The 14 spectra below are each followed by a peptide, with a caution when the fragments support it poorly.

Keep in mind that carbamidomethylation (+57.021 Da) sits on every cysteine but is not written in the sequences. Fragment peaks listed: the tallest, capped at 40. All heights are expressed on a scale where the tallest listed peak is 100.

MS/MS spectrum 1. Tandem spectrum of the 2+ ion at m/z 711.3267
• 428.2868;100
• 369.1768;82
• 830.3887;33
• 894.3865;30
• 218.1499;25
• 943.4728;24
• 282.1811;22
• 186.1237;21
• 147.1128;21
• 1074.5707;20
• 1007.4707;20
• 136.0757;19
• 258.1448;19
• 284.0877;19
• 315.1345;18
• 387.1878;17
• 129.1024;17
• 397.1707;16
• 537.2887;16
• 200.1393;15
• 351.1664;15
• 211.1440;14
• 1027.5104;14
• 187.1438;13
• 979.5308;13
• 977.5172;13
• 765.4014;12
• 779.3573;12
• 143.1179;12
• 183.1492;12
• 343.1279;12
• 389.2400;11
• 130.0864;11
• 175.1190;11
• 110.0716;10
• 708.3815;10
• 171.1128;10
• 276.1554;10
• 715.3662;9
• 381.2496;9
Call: EN(+0.98)GIIDM(+15.99)NELEK
Probability: 98%
Peak identities: 147.11: y_1, 276.16: y_2, 389.24: y_3, 779.36: y_6, 894.39: y_7, 1007.47: y_8, 129.10: y_1-H2O, 130.09: y_1-NH3, 258.14: y_2-H2O, 715.37: y_6-CH4SO, 830.39: y_7-CH4SO, 943.47: y_8-CH4SO, 284.09: b_3-H2O, 397.17: b_4-H2O

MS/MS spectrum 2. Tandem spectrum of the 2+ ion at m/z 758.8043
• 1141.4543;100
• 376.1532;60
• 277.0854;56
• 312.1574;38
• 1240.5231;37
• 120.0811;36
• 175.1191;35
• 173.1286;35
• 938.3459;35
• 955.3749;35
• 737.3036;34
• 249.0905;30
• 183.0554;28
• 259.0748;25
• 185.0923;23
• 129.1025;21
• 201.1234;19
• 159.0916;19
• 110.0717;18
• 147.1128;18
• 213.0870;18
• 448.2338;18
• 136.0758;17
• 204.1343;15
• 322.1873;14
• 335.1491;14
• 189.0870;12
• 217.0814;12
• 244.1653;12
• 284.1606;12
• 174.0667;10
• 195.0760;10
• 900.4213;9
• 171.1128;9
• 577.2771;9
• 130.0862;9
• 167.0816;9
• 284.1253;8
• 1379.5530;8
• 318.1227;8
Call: M(+15.99)EVWW(+31.99)CELCR
Probability: 90%
Peak identities: 175.12: y_1, 335.15: y_2, 448.23: y_3, 577.28: y_4, 737.30: y_5, 955.37: y_6, 1141.45: y_7, 1240.52: y_8, 277.09: b_2, 376.15: b_3, 318.12: y_2-NH3, 938.35: y_6-NH3, 213.09: b_2-CH4SO, 259.07: b_2-H2O, 312.16: b_3-CH4SO, 249.09: a_2, 159.09: immonium W

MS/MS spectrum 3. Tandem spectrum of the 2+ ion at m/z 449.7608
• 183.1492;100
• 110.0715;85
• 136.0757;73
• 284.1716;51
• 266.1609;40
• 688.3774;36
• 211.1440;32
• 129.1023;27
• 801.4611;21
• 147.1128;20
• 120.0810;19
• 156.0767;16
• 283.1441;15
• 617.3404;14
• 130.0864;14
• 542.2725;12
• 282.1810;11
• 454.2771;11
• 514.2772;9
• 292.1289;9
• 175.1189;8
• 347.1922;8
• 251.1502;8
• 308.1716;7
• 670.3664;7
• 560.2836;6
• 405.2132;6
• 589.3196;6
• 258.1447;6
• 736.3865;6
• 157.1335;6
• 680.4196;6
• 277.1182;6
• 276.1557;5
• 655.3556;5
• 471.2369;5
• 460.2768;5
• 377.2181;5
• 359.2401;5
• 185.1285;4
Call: PLAYGIHK
Probability: 99%
Peak identities: 147.11: y_1, 284.17: y_2, 454.28: y_4, 617.34: y_5, 688.38: y_6, 801.46: y_7, 211.14: b_2, 282.18: b_3, 129.10: y_1-H2O, 130.09: y_1-NH3, 266.16: y_2-H2O, 183.15: a_2, 157.13: internal LA-CO, 185.13: internal LA, 251.15: internal IH, 292.13: internal AYG, 308.17: internal GIH, 405.21: internal LAYG, 471.24: internal YGIH, 110.07: immonium H, 136.08: immonium Y

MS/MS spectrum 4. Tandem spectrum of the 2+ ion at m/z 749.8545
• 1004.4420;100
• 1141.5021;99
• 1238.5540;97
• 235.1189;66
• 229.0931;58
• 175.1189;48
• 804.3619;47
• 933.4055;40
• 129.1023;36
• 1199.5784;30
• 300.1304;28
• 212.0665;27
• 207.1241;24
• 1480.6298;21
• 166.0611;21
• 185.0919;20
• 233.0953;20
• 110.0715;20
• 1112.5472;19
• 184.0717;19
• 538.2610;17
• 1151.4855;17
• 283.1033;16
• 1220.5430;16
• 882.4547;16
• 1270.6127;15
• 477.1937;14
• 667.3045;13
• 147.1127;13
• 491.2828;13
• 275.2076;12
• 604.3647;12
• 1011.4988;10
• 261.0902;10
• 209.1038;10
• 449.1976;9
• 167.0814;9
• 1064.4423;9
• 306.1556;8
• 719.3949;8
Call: not identified

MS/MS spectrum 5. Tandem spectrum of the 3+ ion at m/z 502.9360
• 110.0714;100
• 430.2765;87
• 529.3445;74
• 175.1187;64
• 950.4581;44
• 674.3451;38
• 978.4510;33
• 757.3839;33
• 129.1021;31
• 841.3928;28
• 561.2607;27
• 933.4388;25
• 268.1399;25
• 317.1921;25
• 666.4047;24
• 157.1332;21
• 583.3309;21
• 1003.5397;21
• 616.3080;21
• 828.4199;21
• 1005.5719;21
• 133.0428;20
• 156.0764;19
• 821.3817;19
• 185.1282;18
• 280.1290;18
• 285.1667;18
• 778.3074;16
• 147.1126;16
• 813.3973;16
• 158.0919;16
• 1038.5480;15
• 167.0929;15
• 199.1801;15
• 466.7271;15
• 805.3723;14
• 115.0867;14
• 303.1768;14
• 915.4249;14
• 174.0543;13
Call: QRPSPW(+31.99)GHVIAAR
Probability: 85%
Peak identities: 175.12: y_1, 317.19: y_3, 430.28: y_4, 529.34: y_5, 666.40: y_6, 1038.55: y_9, 285.17: b_2, 841.39: b_7, 978.45: b_8, 158.09: y_1-NH3, 268.14: b_2-NH3, 813.40: a_7, 950.46: a_8, 157.13: internal IA-CO, 185.13: internal IA, 110.07: immonium H

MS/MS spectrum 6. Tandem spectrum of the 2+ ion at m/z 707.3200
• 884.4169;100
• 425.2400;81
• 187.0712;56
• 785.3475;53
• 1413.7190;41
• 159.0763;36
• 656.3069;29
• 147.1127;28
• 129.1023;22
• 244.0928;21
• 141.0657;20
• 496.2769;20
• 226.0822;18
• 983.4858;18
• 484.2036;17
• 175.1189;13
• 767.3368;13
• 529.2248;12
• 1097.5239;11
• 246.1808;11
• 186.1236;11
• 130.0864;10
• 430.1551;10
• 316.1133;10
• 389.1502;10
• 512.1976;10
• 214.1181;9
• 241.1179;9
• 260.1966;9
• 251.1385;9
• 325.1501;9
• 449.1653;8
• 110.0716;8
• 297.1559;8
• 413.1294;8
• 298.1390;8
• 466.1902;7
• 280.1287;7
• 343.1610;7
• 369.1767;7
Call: EGENITCADYIK isolated at M+1
Probability: 65%
Peak identities: 147.11: y_1, 260.20: y_2, 983.49: y_8, 1097.52: y_9, 187.07: b_2, 316.11: b_3, 430.16: b_4, 129.10: y_1-H2O, 130.09: y_1-NH3, 413.13: b_4-NH3, 159.08: a_2

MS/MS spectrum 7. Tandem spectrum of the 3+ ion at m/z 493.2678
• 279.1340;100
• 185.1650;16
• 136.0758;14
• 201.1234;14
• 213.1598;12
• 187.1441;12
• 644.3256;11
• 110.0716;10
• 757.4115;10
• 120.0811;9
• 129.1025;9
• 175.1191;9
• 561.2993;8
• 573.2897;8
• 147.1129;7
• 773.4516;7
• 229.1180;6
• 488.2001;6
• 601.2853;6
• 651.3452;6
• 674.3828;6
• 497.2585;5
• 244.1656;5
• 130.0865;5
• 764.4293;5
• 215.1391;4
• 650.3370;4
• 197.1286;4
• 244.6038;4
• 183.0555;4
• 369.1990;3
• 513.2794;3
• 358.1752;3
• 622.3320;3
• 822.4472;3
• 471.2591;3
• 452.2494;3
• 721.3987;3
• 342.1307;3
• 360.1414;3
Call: (+27.99)-HGHQIILAQSFAK
Probability: 85%
Peak identities: 147.11: y_1, 452.25: y_4, 651.35: y_6, 764.43: y_7, 360.14: b_3, 488.20: b_4, 244.60: b_4(2+), 601.29: b_5, 129.10: y_1-H2O, 130.09: y_1-NH3, 201.12: y_2-NH3, 342.13: b_3-H2O, 573.29: a_5, 110.07: immonium H, 120.08: immonium F

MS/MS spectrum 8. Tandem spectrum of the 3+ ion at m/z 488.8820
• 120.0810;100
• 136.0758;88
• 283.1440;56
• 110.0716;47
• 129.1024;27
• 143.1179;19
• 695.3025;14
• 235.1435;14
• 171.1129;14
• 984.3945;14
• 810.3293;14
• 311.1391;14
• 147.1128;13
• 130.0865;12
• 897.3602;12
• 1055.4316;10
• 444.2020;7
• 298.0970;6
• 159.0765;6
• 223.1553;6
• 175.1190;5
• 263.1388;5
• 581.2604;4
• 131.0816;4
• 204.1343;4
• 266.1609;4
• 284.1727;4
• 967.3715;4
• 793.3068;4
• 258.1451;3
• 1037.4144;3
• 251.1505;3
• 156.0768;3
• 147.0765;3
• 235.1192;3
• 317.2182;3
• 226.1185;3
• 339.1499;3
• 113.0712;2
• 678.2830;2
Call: FYVASSN(+0.98)NHCHK
Probability: 95%
Peak identities: 147.11: y_1, 284.17: y_2, 444.20: y_3, 581.26: y_4, 695.30: y_5, 810.33: y_6, 897.36: y_7, 984.39: y_8, 1055.43: y_9, 311.14: b_2, 129.10: y_1-H2O, 130.09: y_1-NH3, 266.16: y_2-H2O, 678.28: y_5-NH3, 793.31: y_6-NH3, 967.37: y_8-NH3, 1037.41: y_9-H2O, 283.14: a_2, 131.08: internal AS-CO, 143.12: internal VA-CO, 159.08: internal AS, 171.11: internal VA, 235.14: internal YV-CO, 258.15: internal VAS, 263.14: internal YV, 298.10: internal HC, 110.07: immonium H, 120.08: immonium F, 136.08: immonium Y

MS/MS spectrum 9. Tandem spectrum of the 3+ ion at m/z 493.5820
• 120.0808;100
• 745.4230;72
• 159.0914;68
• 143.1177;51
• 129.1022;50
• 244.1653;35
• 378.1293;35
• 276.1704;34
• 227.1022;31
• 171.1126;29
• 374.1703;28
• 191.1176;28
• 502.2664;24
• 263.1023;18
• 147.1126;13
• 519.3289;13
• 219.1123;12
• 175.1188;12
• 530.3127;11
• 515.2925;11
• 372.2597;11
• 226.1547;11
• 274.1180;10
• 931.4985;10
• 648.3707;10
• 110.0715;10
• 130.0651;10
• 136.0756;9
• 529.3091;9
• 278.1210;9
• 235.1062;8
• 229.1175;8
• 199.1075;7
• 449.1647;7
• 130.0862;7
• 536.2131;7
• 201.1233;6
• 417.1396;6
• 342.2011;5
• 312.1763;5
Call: VAFN(+0.98)DWPEFKPK
Probability: 95%
Peak identities: 147.11: y_1, 244.17: y_2, 372.26: y_3, 519.33: y_4, 648.37: y_5, 745.42: y_6, 931.50: y_7, 171.11: b_2, 129.10: y_1-H2O, 130.09: y_1-NH3, 226.15: y_2-H2O, 143.12: a_2, 191.12: internal AF-CO, 199.11: internal PE-CO, 219.11: internal AF, 227.10: internal PE, 235.11: internal FN(+0.98)-CO, 263.10: internal FN(+0.98), 276.17: internal FK, 374.17: internal PEF, 378.13: internal FN(+0.98)D, 417.14: internal N(+0.98)DW, 449.16: internal AFN(+0.98)D, 502.27: internal PEFK, 120.08: immonium F, 159.09: immonium W

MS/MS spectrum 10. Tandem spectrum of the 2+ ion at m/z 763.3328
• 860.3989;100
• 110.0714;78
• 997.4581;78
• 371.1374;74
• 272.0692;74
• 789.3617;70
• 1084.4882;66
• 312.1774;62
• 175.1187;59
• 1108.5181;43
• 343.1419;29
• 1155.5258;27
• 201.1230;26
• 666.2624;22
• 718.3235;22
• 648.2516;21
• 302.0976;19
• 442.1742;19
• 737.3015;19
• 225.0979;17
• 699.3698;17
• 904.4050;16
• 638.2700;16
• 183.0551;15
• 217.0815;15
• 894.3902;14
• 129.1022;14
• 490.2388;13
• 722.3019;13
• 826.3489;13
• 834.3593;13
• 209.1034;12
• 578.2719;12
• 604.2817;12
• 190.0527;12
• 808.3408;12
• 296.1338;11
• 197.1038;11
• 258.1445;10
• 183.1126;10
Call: CQ(-17.03)VASHAANYEHR
Probability: 75%
Peak identities: 175.12: y_1, 312.18: y_2, 604.28: y_4, 718.32: y_5, 789.36: y_6, 860.40: y_7, 997.46: y_8, 1084.49: y_9, 1155.53: y_10, 578.27: y_10(2+), 272.07: b_2, 371.14: b_3, 442.17: b_4, 666.26: b_6, 737.30: b_7, 808.34: b_8, 648.25: b_6-H2O, 343.14: a_3, 638.27: a_6, 197.10: internal SH-CO, 209.10: internal HA, 225.10: internal SH, 258.14: internal VAS, 296.13: internal ASH, 110.07: immonium H

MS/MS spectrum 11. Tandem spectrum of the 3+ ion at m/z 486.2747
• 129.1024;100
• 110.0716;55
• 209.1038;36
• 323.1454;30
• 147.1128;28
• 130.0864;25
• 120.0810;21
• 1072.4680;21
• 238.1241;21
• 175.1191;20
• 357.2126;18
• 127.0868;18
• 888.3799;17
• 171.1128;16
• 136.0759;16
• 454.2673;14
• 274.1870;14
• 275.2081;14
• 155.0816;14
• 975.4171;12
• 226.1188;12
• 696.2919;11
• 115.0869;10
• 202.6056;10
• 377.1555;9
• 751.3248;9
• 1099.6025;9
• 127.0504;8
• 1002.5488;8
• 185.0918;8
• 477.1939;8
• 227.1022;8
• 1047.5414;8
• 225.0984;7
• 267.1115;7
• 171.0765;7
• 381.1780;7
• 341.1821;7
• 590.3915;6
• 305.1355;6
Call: KDLPPGEETTIKK isolated at M+1
Probability: 90%
Peak identities: 147.11: y_1, 275.21: y_2, 590.39: y_5, 1002.55: y_9, 1099.60: y_10, 357.21: b_3, 454.27: b_4, 129.10: y_1-H2O, 130.09: y_1-NH3, 226.12: b_2-H2O, 227.10: b_2-NH3, 381.18: internal PPGE

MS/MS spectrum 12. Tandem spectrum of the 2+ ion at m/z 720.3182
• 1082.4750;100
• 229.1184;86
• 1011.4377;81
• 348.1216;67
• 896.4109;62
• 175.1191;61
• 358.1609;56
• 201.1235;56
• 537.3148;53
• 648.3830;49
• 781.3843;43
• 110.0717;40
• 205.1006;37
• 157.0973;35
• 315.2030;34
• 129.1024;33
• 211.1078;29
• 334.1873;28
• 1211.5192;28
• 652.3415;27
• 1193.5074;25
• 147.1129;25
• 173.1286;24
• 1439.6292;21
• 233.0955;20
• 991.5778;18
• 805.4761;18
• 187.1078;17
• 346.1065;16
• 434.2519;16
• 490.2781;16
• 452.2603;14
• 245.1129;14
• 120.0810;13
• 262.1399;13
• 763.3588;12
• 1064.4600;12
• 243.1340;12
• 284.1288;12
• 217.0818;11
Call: (+27.99)-SLEADDEDSFKR
Probability: 80%
Other candidates: S(+27.99)LEADDEDSFKR (confidence 10%)
These differ only in where the modification sits.
Peak identities for the leading candidate: 175.12: y_1, 537.31: y_4, 652.34: y_5, 781.38: y_6, 896.41: y_7, 1011.44: y_8, 1082.48: y_9, 1211.52: y_10, 229.12: b_2, 358.16: b_3, 1064.46: y_9-H2O, 1193.51: y_10-H2O, 211.11: b_2-H2O, 201.12: a_2, 1439.63: precursor, 243.13: internal LE, 120.08: immonium F

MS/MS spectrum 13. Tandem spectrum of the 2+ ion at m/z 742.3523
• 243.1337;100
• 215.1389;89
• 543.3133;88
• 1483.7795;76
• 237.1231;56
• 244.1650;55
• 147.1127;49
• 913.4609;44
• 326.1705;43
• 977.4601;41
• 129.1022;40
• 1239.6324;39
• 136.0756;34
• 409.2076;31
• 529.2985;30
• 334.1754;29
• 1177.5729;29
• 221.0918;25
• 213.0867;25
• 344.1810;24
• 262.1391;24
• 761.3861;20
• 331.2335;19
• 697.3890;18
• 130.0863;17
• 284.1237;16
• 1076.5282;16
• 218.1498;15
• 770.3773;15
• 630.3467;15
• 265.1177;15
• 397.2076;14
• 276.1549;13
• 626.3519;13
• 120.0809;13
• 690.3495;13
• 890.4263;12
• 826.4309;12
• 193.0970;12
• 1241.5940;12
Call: IETYSEAM(+15.99)PDLAK
Probability: 99%
Peak identities: 147.11: y_1, 218.15: y_2, 331.23: y_3, 543.31: y_5, 690.35: y_6, 761.39: y_7, 890.43: y_8, 977.46: y_9, 243.13: b_2, 344.18: b_3, 129.10: y_1-H2O, 130.09: y_1-NH3, 626.35: y_6-CH4SO, 697.39: y_7-CH4SO, 826.43: y_8-CH4SO, 913.46: y_9-CH4SO, 1076.53: y_10-CH4SO, 1177.57: y_11-CH4SO, 326.17: b_3-H2O, 215.14: a_2, 213.09: internal PD, 237.12: internal TY-CO, 265.12: internal TY, 397.21: internal PDLA, 136.08: immonium Y

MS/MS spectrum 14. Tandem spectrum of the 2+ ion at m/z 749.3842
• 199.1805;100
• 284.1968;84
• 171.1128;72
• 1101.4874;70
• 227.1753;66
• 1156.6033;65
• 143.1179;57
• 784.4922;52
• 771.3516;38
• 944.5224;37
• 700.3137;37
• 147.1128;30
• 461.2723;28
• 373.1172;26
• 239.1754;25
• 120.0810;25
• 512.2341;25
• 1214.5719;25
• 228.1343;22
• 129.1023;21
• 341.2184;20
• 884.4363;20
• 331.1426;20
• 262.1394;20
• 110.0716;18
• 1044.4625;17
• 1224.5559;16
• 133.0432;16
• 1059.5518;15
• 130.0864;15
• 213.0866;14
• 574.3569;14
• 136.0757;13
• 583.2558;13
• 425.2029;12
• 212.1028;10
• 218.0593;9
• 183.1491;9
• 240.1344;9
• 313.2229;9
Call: GLLLGCLASTSYDK
Probability: 99%
Peak identities: 147.11: y_1, 262.14: y_2, 425.20: y_3, 512.23: y_4, 700.31: y_6, 771.35: y_7, 884.44: y_8, 1044.46: y_9, 1101.49: y_10, 1214.57: y_11, 171.11: b_2, 284.20: b_3, 129.10: y_1-H2O, 130.09: y_1-NH3, 143.12: a_2, 199.18: internal LL-CO, 218.06: internal GC, 227.18: internal LL, 331.14: internal LGC, 133.04: immonium C(cam), 136.08: immonium Y

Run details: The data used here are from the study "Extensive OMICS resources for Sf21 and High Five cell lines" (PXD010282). Organisms in this study: Spodoptera frugiperda and Trichoplusia ni. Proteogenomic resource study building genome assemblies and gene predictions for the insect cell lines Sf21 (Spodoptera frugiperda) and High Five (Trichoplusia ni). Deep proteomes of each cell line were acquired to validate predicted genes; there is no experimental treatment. Protease: trypsin. Peaks come from MaxQuant's processed lists, in which most multiply charged fragments are given as 1+.